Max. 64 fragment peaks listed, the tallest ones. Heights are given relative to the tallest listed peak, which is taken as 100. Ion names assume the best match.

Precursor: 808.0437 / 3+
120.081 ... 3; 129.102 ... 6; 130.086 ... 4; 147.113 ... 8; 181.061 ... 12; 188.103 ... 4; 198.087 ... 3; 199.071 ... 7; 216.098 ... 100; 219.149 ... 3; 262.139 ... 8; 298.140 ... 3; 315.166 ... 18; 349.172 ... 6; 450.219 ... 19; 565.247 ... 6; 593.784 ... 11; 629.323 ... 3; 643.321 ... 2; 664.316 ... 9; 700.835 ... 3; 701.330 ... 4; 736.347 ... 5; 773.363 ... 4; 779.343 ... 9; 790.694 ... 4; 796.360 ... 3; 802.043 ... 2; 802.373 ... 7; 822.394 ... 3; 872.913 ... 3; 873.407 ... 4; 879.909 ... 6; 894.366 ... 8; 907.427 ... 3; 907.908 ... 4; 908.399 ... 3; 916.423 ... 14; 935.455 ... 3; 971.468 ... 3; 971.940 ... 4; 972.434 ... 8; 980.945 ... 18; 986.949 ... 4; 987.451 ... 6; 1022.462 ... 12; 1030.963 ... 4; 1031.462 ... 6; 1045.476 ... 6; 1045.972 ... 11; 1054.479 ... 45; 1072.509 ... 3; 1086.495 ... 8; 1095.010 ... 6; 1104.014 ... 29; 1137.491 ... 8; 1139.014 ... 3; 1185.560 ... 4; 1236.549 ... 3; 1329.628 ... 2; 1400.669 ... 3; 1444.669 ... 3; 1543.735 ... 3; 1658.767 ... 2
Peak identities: 216.10 = b2, 1054.48 = y18 2+, 1104.01 = y19 2+, 450.22 = y4, 315.17 = b3, 980.95 = y17 2+, 916.42 = y16 2+, 1022.46 = y9, 1045.97 = y18-NH3 2+, 593.78 = b10 2+, 664.32 = y6, 1137.49 = y10, 894.37 = y8, 147.11 = y1, 972.43 = y17-NH3 2+, 262.14 = y2, 199.07 = b2-NH3, 802.37 = parent-NH3 3+, 1095.01 = y19-H2O 2+, 879.91 = b15 2+, 129.10 = y1-H2O, 565.25 = y5, 987.45 = b17 2+ M+1, 349.17 = y3, 1045.48 = y18-H2O 2+, 736.35 = y19 3+, 130.09 = y1-NH3, 971.94 = y17-H2O 2+, 701.33 = b12 2+ M+1, 907.91 = y16-NH3 2+, 986.95 = b17 2+, 188.10 = a2, 873.41 = y15 2+ M+1, 120.08 = imm F, 935.46 = b8, 1072.51 = b9, 298.14 = b3-NH3, 1236.55 = y11, 822.39 = b14 2+, 700.84 = b12 2+, 872.91 = y15 2+, 1400.67 = b12, 907.43 = y16-H2O 2+, 198.09 = b2-H2O, 802.04 = parent-H2O 3+, 643.32 = b11 2+
Best hit: SQVFESTRHNVDKDDVDTSDK (0.99)
PTMs: none
Calculated mass: 2421.1044 Da
Precursor error: +2.0 ppm
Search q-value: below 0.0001
Source protein: Ankyrin repeat domain-containing protein 17 isoform X1 (LOC113496677, A0A7E5VUF2)
Position in protein: 1839-1859
Protein's organism: Trichoplusia ni
Observed mass: 2421.109 Da
Stretches of unproven order: S1-Q2, T7-R8

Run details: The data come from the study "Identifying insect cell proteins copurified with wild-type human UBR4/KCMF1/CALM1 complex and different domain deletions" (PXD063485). The sample was sourced from Trichoplusia ni. Experimental condition: strain: High Five cells; material: purified recombinant human UBR4/KCMF1/CALM1 complex with copurified insect proteins; extract: HisTrap affinity and size-exclusion purification. Cleavage enzyme: trypsin. The peptide ions were fragmented by HCD; the mass spectrometer was Orbitrap Exploris 480.